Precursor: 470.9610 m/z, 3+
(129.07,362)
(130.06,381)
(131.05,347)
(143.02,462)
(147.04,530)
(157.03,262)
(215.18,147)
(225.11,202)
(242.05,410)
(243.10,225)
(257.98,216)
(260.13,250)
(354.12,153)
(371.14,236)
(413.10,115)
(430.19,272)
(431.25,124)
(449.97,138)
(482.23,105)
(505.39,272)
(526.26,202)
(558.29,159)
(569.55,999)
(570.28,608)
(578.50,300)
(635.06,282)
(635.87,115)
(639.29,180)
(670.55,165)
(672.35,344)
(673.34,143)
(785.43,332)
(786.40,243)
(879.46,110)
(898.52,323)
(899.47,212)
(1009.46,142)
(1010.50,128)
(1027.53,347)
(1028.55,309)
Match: AALQELLNKGLIK (confident)
PTMs: none; Chemical formula: C64H115N17O18; Matched intensity: 49%; Backbone bonds with an ion: 11 of 12; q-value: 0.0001; Measured neutral mass: 1409.861 Da; Order not fixed by the main ion series: G10-L11
Peak annotations:
ion	m/z
y1	147.04
b2	143.02
y2-18	242.05
y9	1027.53
y6	672.35
y7	785.43
y8	898.52
y10^2+	578.50
y11^2+	635.06
y4	430.19
y9-18^2+	505.39
y2	260.13
y8 isotope	899.47
y6^3+	225.11
y12^2+	670.55
y5	558.29
y6 isotope	673.34
y8^2+	449.97
y4-17	413.10
b9-18^2+	482.23

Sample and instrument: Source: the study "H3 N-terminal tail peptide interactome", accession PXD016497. Sample origin: Xenopus laevis. The peptides result from digestion with trypsin. For these measurements the instrument was Orbitrap Fusion and fragmentation was done by HCD. Expect fragment mass errors of up to 0.5 m/z.